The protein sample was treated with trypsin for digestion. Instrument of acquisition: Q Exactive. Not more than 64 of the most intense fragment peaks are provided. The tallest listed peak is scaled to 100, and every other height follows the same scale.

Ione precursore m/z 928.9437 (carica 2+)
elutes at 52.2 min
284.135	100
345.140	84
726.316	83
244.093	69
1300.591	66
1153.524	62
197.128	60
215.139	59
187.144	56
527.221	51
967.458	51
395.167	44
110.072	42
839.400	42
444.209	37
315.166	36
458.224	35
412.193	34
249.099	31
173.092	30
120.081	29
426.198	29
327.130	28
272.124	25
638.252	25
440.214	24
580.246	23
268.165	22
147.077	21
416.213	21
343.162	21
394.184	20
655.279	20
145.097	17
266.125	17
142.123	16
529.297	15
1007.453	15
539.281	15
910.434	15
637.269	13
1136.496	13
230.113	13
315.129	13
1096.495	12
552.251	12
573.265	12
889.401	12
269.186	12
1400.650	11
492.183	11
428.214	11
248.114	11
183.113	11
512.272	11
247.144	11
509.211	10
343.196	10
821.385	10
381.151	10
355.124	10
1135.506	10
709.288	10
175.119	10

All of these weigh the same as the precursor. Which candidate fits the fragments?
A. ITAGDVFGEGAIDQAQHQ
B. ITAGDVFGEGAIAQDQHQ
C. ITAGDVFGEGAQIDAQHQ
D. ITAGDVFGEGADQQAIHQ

B

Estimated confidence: 0.99
Fragment assignments:
147.077,y1
284.135,y2
412.193,y3
527.221,y4
655.279,y5
726.316,y6
839.400,y7
910.434,y8
967.458,y9
1096.495,y10
1153.524,y11
1300.591,y12
215.139,b2
343.196,b4
458.224,b5
266.125,y2-H2O
394.184,y3-H2O
395.167,y3-NH3
509.211,y4-H2O
637.269,y5-H2O
638.252,y5-NH3
709.288,y6-NH3
821.385,y7-H2O
1135.506,y11-H2O
1136.496,y11-NH3
197.128,b2-H2O
268.165,b3-H2O
440.214,b5-H2O
539.281,b6-H2O
187.144,a2
145.097,internal-TA-CO
173.092,internal-TA
230.113,internal-TAG
244.093,internal-QD
247.144,internal-VF
272.124,internal-GDV
315.129,internal-AQD
343.162,internal-AGDV
345.140,internal-TAGD
381.151,internal-DQH
428.214,internal-IAQD
110.072,immonium H
120.081,immonium F